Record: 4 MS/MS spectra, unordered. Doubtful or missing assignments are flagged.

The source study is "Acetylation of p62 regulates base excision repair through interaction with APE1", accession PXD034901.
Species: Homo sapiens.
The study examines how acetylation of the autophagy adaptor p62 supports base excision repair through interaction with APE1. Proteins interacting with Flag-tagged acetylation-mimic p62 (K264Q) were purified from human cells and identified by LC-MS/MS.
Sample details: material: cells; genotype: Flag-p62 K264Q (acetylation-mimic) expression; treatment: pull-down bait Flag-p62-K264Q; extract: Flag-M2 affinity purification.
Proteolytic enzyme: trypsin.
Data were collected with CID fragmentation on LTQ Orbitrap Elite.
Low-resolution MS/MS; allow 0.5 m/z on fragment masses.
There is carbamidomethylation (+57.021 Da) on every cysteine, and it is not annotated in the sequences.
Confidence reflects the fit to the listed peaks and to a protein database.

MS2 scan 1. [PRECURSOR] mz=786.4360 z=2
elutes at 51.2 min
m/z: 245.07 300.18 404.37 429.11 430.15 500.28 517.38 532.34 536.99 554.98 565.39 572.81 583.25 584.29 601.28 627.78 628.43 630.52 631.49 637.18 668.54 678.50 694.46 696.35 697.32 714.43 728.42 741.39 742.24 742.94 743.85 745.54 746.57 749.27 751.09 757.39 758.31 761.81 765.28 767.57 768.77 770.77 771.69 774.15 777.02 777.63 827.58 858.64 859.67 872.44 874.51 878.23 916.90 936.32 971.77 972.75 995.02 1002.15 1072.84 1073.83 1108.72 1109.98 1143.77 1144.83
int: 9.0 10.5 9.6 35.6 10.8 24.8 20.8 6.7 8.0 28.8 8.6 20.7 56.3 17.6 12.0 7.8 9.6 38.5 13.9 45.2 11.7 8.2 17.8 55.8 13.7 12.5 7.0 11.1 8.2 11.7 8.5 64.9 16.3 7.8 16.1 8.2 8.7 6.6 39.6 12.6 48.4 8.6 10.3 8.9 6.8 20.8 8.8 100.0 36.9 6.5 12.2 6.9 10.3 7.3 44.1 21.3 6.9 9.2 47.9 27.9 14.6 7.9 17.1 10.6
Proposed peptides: {"(fo)-GVDEATIIDILTKR": "moderate"}
Fragment assignments: 300.18 b3; 404.37 y3; 429.11 b4; 430.15 b4 iso1; 500.28 b5; 517.38 y4; 536.99 y9^2; 583.25 b6-H2O; 584.29 b6-H2O iso1; 601.28 b6; 630.52 y5; 631.49 y5 iso1; 637.18 y11^2; 694.46 y12^2; 696.35 b7-H2O; 697.32 b7-H2O iso1; 714.43 b7; 728.42 y6-NH3; 745.54 y6; 746.57 y6 iso1; 777.63 prec-H2O^2; 827.58 b8; 858.64 y7; 859.67 y7 iso1; 971.77 y8; 972.75 y8 iso1; 1072.84 y9; 1073.83 y9 iso1; 1143.77 y10; 1144.83 y10 iso1

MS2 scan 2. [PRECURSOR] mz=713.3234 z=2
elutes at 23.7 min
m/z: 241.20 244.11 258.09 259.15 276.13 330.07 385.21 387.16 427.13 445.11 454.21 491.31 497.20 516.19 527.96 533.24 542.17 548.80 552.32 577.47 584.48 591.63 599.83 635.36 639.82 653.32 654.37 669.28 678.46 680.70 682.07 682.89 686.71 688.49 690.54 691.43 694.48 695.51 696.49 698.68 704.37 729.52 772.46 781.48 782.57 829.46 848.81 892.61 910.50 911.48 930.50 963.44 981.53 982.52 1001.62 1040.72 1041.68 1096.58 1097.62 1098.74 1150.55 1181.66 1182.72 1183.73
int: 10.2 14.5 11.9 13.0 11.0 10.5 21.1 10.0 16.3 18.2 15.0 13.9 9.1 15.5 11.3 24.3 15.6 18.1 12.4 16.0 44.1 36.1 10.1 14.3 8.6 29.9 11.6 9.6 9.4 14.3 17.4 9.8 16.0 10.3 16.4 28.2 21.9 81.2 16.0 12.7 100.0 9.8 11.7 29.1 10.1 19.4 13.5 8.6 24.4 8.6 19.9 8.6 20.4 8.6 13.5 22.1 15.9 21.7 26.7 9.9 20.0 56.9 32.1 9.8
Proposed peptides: {"(fo)-TEADAEKTFEEK": "high"}
Mods: formylation on the N-terminus
Fragment assignments: 241.20 b2-H2O; 259.15 b2; 276.13 y2; 330.07 b3; 427.13 b4-H2O; 445.11 b4; 491.31 y8^2; 516.19 b5; 548.80 y9^2; 552.32 y4; 584.48 y10^2; 635.36 y5-H2O; 653.32 y5; 654.37 y5 iso1; 704.37 prec-H2O^2; 781.48 y6; 782.57 y6 iso1; 910.50 y7; 911.48 y7 iso1; 981.53 y8; 982.52 y8 iso1; 1096.58 y9; 1150.55 b10

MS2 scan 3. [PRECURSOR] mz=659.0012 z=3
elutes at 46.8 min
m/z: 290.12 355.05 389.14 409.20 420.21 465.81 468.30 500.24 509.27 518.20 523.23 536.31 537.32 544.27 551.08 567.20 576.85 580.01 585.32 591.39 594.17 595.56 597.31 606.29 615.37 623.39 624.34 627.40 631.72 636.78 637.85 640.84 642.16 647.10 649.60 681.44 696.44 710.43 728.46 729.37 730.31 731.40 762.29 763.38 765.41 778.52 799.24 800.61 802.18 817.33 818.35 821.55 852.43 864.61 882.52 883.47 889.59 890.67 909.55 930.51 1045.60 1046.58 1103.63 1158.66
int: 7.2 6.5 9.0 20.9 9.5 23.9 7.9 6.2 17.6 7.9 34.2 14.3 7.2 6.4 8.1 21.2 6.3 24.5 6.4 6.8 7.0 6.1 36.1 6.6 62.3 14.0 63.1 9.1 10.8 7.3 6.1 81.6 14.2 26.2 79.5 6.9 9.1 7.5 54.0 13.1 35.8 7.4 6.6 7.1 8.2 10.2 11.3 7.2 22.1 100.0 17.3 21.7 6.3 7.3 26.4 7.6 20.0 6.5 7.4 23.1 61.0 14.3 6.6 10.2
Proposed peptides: {"SPGIIFIPGYLSYM(ox)N(deam)GTK": "high"}
Mods: oxidation on M14 and deamidation on N15
Fragment assignments: 409.20 y7^2; 420.21 y4; 465.81 y8^2; 468.30 b5; 523.23 b10^2; 567.20 y5; 580.01 b11^2; 597.31 b6-H2O; 615.37 b6; 623.39 b12^2; 624.34 y11^2; 710.43 b7-H2O; 728.46 b7; 729.37 b7 iso1; 730.31 y6; 731.40 y6 iso1; 778.52 b14^2; 817.33 y7; 818.35 y7 iso1; 882.52 b9; 883.47 b9 iso1; 930.51 y8; 1045.60 b10; 1046.58 b10 iso1; 1158.66 b11

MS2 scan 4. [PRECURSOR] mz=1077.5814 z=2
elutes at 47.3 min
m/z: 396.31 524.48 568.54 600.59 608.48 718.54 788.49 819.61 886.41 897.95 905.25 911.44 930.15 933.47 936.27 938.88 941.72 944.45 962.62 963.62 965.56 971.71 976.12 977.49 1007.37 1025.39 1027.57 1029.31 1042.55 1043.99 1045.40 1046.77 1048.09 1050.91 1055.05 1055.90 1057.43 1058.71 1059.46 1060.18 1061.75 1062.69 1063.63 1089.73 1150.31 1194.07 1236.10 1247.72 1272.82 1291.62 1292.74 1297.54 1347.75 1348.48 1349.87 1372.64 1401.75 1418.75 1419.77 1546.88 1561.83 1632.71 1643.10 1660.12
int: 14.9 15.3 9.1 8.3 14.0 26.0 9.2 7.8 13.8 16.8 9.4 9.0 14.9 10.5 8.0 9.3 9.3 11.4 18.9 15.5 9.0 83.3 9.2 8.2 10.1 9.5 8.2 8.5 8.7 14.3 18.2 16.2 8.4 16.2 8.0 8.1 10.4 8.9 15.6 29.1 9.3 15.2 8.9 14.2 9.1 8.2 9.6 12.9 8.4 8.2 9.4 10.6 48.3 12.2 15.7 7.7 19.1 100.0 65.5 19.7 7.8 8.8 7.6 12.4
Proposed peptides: {"(fo)-ALPGQLKPFETLLSQNQGGK": "very low"}
Fragment assignments: 608.48 b6; 718.54 y7 or b7-H2O; 944.45 y9; 962.62 b9-H2O; 971.71 y18^2; 1027.57 y10-H2O; 1045.40 y10; 1401.75 y13-NH3; 1418.75 y13; 1419.77 y13 iso1; 1546.88 y14; 1643.10 y15-NH3; 1660.12 y15